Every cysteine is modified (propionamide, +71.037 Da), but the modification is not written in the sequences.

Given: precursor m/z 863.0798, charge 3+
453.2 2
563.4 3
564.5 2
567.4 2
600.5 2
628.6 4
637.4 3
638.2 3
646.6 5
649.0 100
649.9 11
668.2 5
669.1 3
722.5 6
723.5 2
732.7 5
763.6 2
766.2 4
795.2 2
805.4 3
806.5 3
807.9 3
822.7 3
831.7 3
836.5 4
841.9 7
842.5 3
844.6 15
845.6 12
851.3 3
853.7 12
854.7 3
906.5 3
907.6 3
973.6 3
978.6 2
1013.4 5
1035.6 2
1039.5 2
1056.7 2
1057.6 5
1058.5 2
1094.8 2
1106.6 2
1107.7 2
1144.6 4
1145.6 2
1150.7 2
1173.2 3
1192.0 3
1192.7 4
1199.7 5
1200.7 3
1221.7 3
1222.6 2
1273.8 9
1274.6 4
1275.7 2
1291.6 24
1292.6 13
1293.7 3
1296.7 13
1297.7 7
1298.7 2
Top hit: EITQAHYTLSM[Oxidation]PPEEPAISAEEK
Estimated probability: 99%
Other possibilities: -
Monoisotopic mass: 2586.2159 Da
Bonds covered: 9 of 22
Measured neutral mass: 2586.218 Da
Peak identities: 563.4 y5, 600.5 y11(2+), 649.0 y12(2+), 722.5 y13(2+), 807.9 b14(2+), 844.6 y8, 973.6 y9, 1056.7 b19(2+), 1057.6 b9, 1144.6 b10, 1145.6 b10 isotope, 1173.2 y21(2+), 1199.7 y11, 1200.7 y11 isotope, 1291.6 b11, 1292.6 b11 isotope, 1296.7 y12, 1297.7 y12 isotope

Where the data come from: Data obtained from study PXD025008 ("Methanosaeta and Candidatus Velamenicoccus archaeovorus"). Recorded for this sample: run type: fraction series; organism: Methanosaeta and Candidatus Velamenicoccus archaeovorus (enrichment culture); material: cells; medium: methanogenic medium with limonene as carbon source; fraction: gel slice 02. Protease used: trypsin. Mass spectrometer LTQ Orbitrap Velos, fragmentation CID. Low-resolution MS/MS; allow 0.5 m/z on fragment masses.